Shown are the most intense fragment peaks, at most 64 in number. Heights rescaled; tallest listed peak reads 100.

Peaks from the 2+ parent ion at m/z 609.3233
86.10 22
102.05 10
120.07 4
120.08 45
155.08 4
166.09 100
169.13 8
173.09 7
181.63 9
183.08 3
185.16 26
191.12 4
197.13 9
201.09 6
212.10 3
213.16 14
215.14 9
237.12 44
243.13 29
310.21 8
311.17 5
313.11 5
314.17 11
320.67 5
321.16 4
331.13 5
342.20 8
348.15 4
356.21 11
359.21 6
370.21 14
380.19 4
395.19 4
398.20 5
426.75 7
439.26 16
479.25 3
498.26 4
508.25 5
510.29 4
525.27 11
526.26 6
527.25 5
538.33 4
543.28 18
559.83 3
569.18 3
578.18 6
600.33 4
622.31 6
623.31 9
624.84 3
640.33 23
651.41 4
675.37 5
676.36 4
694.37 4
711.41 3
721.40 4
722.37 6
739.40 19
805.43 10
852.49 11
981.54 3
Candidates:
1. VLESNPVLEAF (prob. 99%)
Chemical formula: C56H88N12O18
Calculated mass: 1216.6340 Da
Precursor error: -1.6 ppm
Explained intensity: 80%
Specificity: one end was not made by the enzyme
Order not fixed by the main ion series: V1-L2, S4-N5
Explained peaks:
m/z 86.10: imm(L/I)
m/z 102.05: imm(E)
m/z 120.08: imm(F)
m/z 166.09: y1
m/z 169.13: internal PV-CO
m/z 173.09: internal EA-CO
m/z 183.08: internal EA-H2O
m/z 185.16: a2
m/z 197.13: internal PV
m/z 201.09: internal EA
m/z 212.10: internal NP
m/z 213.16: b2
m/z 215.14: internal LE-CO
m/z 237.12: y2
m/z 243.13: internal LE
m/z 310.21: internal PVL
m/z 311.17: internal NPV
m/z 313.11: internal ESN-H2O
m/z 314.17: internal LEA
m/z 331.13: internal ESN
m/z 342.20: b3
m/z 348.15: y3-H2O
m/z 398.20: internal SNPV
m/z 439.26: internal PVLE
m/z 479.25: y4
m/z 510.29: internal PVLEA
m/z 525.27: b5-H2O
m/z 526.26: b5-NH3
m/z 543.28: b5
m/z 600.33: prec-H2O^2+
m/z 622.31: b6-H2O
m/z 623.31: b6-NH3
m/z 640.33: b6
m/z 675.37: y6
m/z 721.40: b7-H2O
m/z 722.37: b7-NH3
m/z 739.40: b7
m/z 852.49: b8
m/z 981.54: b9

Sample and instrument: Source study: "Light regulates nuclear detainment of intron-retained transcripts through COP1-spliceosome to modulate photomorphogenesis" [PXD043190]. The biological source of the sample is Arabidopsis thaliana. Conditions of this sample: genotype: DCS2 overexpression (YFP tag); treatment: immunoprecipitation bait DCS2 (YFP tag). Cleavage enzyme: trypsin. Instrument: Orbitrap Fusion; fragmentation: HCD.